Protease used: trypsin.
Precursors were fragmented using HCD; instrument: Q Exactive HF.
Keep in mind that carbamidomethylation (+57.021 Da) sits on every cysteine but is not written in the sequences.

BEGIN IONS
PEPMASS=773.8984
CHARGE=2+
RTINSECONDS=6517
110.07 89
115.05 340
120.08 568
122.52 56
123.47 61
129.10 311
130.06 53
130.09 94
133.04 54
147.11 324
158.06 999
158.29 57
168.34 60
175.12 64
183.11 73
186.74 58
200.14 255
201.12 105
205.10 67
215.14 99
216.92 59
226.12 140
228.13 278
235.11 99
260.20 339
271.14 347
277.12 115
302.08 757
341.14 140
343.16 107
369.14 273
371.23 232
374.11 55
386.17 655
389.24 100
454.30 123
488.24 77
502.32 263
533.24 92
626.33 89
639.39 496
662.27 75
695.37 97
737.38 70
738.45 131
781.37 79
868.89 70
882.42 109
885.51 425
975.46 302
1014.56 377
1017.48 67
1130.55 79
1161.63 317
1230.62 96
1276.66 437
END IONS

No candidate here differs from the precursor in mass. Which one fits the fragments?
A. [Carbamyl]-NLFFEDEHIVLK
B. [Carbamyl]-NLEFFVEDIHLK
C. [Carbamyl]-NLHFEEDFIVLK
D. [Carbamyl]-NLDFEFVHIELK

Option D, [Carbamyl]-NLDFEFVHIELK.

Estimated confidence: 90%
Fragment matches: 110.07 [imm. H], 120.08 [imm. F], 129.10 [y1-H2O], 130.06 [a1], 130.09 [y1-NH3], 147.11 [y1], 158.06 [b1], 260.20 [y2], 271.14 [b2], 277.12 [FE internal], 369.14 [b3-NH3], 371.23 [y3-H2O], 386.17 [b3], 389.24 [y3], 502.32 [y4], 533.24 [b4], 639.39 [y5], 662.27 [b5], 695.37 [y11++], 738.45 [y6], 885.51 [y7], 1014.56 [y8], 1161.63 [y9], 1276.66 [y10]